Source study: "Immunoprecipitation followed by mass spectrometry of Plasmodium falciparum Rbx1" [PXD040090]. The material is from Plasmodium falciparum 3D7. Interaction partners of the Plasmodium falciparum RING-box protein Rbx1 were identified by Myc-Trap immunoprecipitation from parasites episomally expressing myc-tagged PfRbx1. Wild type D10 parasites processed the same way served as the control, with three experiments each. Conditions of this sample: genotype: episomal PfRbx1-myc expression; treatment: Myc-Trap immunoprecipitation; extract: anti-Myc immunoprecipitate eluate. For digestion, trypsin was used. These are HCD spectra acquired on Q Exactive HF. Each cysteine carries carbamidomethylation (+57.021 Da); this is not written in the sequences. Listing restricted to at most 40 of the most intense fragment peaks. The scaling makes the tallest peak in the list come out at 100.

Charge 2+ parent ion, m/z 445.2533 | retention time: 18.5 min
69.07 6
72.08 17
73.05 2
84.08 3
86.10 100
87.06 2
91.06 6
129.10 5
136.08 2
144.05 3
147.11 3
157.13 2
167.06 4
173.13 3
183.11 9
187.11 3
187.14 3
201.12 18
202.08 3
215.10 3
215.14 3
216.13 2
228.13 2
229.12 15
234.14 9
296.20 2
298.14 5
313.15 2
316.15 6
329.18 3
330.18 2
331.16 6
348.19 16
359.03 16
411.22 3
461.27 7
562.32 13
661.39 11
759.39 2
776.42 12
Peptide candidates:
1. IDVTLNSK | confident
Mods: none; Molecular formula: C38H68N10O14; Monoisotopic mass: 888.4916 Da; Mass error: +0.4 ppm; Bonds covered: 7 of 7; From protein: Thioredoxin-related protein, putative (PF3D7_1352500, Q8IDH5); Organism: Plasmodium falciparum; Observed mass: 888.492 Da; Residues whose order the peaks leave open: none
Explained peaks: 72.08 is immonium V, 84.08 is immonium K-NH3, 86.10 is immonium L/I, 87.06 is immonium N, 129.10 is y1-H2O, 147.11 is y1, 187.11 is internal DV-CO, 187.14 is internal TL-CO, 201.12 is a2, 202.08 is internal NS, 215.10 is internal DV, 215.14 is internal TL, 216.13 is y2-H2O, 228.13 is internal LN, 229.12 is b2, 234.14 is y2, 298.14 is internal DVT-H2O, 316.15 is internal DVT, 329.18 is internal TLN, 330.18 is y3-H2O, 331.16 is y3-NH3, 348.19 is y3, 411.22 is b4-H2O, 461.27 is y4, 562.32 is y5, 661.39 is y6, 759.39 is y7-NH3, 776.42 is y7